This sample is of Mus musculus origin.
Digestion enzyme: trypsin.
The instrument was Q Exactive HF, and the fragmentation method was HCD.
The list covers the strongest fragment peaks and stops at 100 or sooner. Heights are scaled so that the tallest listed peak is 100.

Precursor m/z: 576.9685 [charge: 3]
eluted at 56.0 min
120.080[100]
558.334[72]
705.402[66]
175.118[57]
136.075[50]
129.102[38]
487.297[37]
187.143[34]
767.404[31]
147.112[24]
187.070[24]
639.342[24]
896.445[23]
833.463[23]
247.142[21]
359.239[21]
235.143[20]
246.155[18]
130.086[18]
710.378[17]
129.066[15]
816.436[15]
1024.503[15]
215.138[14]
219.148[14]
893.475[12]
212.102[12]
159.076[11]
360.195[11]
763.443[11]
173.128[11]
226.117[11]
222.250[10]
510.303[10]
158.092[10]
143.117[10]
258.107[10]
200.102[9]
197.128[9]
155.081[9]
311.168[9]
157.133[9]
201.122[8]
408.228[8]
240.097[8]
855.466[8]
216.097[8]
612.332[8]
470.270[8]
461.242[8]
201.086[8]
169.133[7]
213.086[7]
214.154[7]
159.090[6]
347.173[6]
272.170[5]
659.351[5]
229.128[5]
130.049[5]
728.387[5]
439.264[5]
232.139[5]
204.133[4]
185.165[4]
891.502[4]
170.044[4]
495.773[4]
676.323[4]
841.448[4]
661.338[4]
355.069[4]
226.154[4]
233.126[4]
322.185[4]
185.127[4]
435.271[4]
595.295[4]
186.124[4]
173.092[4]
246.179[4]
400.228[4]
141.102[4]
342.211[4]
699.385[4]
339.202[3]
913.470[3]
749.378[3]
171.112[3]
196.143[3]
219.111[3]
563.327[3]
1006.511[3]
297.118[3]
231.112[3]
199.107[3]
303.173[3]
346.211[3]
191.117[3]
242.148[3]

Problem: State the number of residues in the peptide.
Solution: Residues: 16.

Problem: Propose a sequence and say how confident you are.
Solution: KPNVAEAGEQFAQLAR, 99%

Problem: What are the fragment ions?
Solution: imm F at 120.08, y5 at 558.33, y6 at 705.40, y1 at 175.12, y4 at 487.30, b8 at 767.40, int(GE) at 187.07, b6 at 639.34, b9 at 896.45, y7 at 833.46, b5-NH3++ at 247.14, y3 at 359.24, y2 at 246.16, b7 at 710.38, int(AG) at 129.07, y7-NH3 at 816.44, b10 at 1024.50, int(PN) at 212.10, int(GE-CO) at 159.08, b5 at 510.30, y1-NH3 at 158.09, int(VA-CO) at 143.12, int(EQ) at 258.11, int(AQ) at 200.10, b6-H2O++ at 311.17, int(LA-CO) at 157.13, int(EQ-H2O) at 240.10, y4-NH3 at 470.27, int(AE) at 201.09, int(QL-CO) at 214.15, int(QFA) at 347.17, y2-NH3 at 229.13, b4 at 439.26, b2 at 226.15, b3-H2O at 322.19, int(LA) at 185.13, int(AE-CO) at 173.09, y3-NH3 at 342.21, int(VA) at 171.11, int(FA) at 219.11, int(FA-CO) at 191.12, int(QL) at 242.15

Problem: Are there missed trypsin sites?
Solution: The peptide contains none.